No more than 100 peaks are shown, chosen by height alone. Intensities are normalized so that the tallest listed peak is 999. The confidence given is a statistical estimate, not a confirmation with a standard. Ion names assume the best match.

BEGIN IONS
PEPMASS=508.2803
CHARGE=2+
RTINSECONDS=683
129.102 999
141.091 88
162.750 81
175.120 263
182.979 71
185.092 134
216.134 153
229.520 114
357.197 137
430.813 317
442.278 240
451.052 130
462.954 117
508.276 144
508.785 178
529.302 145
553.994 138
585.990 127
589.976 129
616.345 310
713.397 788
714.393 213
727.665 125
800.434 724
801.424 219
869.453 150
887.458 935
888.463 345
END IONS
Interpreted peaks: 175.120 [y1 +R] | 442.278 [y4 +PAV] | 529.302 [y5 +S] | 616.345 [y6 +S] | 713.397 [y7 +P] | 357.197 [y7²⁺] | 800.434 [y8 +S] | 887.458 [y9 +S] | 216.134 [b2 +KS] | 869.453 [y9-H2O] | 185.092 [int. SP] | 888.463 [y9 13C]
Call: KSSPSSPAVR
Confidence in the match: 99%
Lower-ranked matches: none
Mods: none | Elemental formula: C42H74N14O15 | Precursor mass error: +0.2 ppm | Explained intensity: 58% | Measured neutral mass: 1014.546 Da | Order taken from the database: P7-V9

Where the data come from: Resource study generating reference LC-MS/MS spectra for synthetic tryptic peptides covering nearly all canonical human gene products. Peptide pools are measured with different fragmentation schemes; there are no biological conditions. Sample details: run type: standard. Fragmented by HCD. No biological sample was used; the peptides were synthesised.